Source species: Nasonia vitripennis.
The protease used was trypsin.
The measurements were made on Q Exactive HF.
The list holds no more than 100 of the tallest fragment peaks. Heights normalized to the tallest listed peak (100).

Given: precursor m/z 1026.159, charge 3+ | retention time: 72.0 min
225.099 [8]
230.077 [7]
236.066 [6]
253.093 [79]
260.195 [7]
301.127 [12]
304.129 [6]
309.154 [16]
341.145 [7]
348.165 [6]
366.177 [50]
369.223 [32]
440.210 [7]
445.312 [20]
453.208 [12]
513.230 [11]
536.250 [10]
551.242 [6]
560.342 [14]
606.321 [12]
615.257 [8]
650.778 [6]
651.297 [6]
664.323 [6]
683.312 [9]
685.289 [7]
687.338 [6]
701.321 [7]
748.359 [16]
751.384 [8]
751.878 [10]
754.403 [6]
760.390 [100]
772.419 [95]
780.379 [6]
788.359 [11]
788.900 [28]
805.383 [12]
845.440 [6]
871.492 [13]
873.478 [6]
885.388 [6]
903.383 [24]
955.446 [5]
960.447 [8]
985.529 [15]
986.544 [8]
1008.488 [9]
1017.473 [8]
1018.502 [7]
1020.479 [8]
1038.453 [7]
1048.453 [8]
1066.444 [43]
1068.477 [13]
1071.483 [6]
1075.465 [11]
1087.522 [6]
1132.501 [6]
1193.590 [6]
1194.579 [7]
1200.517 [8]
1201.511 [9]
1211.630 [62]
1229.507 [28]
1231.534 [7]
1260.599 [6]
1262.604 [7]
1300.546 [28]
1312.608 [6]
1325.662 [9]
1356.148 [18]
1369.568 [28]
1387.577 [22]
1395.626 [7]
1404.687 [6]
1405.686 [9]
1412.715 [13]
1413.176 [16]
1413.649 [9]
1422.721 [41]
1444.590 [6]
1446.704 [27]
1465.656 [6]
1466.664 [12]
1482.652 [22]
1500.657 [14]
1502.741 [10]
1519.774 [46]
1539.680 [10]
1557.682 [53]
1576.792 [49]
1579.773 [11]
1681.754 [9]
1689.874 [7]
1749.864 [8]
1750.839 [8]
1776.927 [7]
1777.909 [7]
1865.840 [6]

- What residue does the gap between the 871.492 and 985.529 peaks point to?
  With a residue mass of 114.043, asparagine (N) matches the gap of 114.037.

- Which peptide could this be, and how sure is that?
  DHLSTFSDYYASLGPPNPENVPDDGKLK
ID confidence: 99%

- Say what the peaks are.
  225.099 -> a2, 253.093 -> b2, 260.195 -> y2, 309.154 -> int. PPN, 341.145 -> int. NPE, 348.165 -> b3-H2O, 366.177 -> b3, 440.210 -> int. PENV, 445.312 -> y4, 453.208 -> b4, 513.230 -> int. PDDGK, 536.250 -> b5-H2O, 560.342 -> y5, 606.321 -> y11++, 615.257 -> b10++, 650.778 -> b11++, 683.312 -> b6-H2O, 685.289 -> b12-H2O++, 701.321 -> b6, 751.384 -> y14-H2O++, 751.878 -> y14-NH3++, 754.403 -> y7-H2O, 760.390 -> y14++, 772.419 -> y7, 780.379 -> y15-NH3++, 788.359 -> b7, 788.900 -> y15++, 845.440 -> y16++, 871.492 -> y8, 903.383 -> b8, 985.529 -> y9, 1020.479 -> prec-NH3+++, 1038.453 -> a9, 1066.444 -> b9, 1201.511 -> a10, 1211.630 -> y11, 1229.507 -> b10, 1300.546 -> b11, 1325.662 -> y12, 1356.148 -> y25++, 1369.568 -> b12-H2O, 1387.577 -> b12, 1405.686 -> y13-NH3, 1422.721 -> y13, 1465.656 -> b27++, 1482.652 -> b13-H2O, 1500.657 -> b13, 1502.741 -> y14-NH3, 1519.774 -> y14, 1539.680 -> b14-H2O, 1557.682 -> b14, 1576.792 -> y15, 1689.874 -> y16, 1776.927 -> y17, 1865.840 -> b17